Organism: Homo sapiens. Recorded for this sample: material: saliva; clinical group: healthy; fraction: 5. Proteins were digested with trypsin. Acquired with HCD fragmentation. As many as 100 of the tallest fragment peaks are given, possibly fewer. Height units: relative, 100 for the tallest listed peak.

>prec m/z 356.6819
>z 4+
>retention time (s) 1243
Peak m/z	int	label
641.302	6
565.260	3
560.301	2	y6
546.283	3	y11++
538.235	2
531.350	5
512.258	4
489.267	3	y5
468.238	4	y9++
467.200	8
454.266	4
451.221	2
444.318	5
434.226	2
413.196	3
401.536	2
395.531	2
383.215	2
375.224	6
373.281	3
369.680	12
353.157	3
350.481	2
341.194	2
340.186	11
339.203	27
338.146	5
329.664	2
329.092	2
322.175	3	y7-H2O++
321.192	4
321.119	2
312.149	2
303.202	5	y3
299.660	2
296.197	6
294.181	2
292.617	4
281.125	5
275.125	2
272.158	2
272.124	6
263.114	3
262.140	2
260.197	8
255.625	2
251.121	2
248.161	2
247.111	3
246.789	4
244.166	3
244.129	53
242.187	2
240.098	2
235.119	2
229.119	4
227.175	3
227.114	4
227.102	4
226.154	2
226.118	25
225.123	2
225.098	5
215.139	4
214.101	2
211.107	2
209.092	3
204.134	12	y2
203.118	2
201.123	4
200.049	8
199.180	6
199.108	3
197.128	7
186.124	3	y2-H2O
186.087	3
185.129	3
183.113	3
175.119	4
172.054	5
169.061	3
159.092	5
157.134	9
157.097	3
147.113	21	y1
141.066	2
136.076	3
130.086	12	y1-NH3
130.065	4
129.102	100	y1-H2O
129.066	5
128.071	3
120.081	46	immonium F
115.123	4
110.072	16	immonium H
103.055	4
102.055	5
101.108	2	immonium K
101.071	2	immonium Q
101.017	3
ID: FGQGVHHTAGQ(deam)VGK
Reliability: confident, 99%
Elemental formula: C62H94N20O19
Precursor error: -1.3 ppm
Share of listed intensity explained: 37%
Backbone bonds with an ion: 7 of 13
Protein: Suprabasin (SBSN, Q6UWP8)
Protein positions: 278-291
Organism: Homo sapiens
Measured neutral mass: 1422.698 Da